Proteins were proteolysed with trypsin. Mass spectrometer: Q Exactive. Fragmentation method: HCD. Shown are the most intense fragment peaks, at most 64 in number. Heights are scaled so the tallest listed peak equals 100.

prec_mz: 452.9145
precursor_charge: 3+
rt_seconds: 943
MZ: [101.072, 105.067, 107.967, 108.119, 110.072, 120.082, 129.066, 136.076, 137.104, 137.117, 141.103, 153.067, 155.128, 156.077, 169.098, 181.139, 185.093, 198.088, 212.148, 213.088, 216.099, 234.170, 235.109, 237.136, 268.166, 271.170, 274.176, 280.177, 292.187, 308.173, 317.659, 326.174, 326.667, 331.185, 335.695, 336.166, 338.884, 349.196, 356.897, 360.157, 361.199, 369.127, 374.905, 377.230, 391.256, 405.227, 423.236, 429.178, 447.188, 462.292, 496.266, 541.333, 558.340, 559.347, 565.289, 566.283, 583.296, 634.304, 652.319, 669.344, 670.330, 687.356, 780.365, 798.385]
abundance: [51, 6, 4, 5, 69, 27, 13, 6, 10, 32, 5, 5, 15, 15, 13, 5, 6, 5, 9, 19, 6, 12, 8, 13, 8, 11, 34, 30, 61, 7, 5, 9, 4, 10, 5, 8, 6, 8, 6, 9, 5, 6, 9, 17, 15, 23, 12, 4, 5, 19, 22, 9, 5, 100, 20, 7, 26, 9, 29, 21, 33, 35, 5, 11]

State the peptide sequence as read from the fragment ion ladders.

Neutral mass 1355.722 Da (precursor m/z 452.9145, 3+).

Here is the y series, read from the C-terminus and starting from water plus a proton (19.018):
y1 155.128: +136.110 = K(+8.01)
y2 292.187: +137.059 = H
y3 391.256: +99.069 = V
y4 462.292: +71.036 = A
y5 559.347: +97.055 = P
Delta (MH+ - last y): 797.38 = an open gap

b series, N-terminal residue first, counted from a proton (1.007):
b? 234.170: +233.163 = an open gap
b? 349.196: +115.026 = D
b? 496.266: +147.070 = F
b? 583.296: +87.030 = S
b? 670.330: +87.034 = S
b? 798.385: +128.055 = Q

The steps fix [233.163 Da]DFSSQPAVHK[Label:13C(6)15N(2)], where a mass stands for residues that they leave open.

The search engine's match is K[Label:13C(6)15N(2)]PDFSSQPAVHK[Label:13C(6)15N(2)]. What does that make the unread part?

K[Label:13C(6)15N(2)]P accounts for the 233.163 gap (calc. 233.162).
Total: 1355.717 Da calculated, 1355.722 Da from the precursor.

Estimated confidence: 0.99
Fragment annotation: {"559.347": "y5+", "110.072": "Imm-H", "292.187": "y2+", "101.072": "Imm-Q", "274.176": "y2-H2O+", "670.330": "b6+", "137.117": "y1-H2O+", "280.177": "y5++", "652.319": "b6-H2O+", "120.082": "Imm-F", "583.296": "b5+", "405.227": "int(PAVH)", "496.266": "b4+", "565.289": "b5-H2O+", "213.088": "int(PD)", "462.292": "y4+", "391.256": "y3+", "155.128": "y1+", "237.136": "int(VH)", "169.098": "int(PA)", "234.170": "b2+", "798.385": "b7+", "331.185": "b3-H2O+", "360.157": "int(PDF)", "268.166": "int(PAV)", "349.196": "b3+", "235.109": "int(FS)", "308.173": "int(AVH)", "185.093": "int(PD-CO)", "216.099": "int(SQ)", "141.103": "int(PA-CO)", "335.695": "y6-NH3++", "198.088": "int(SQ-H2O)", "447.188": "int(PDFS)", "326.667": "b6-H2O++"}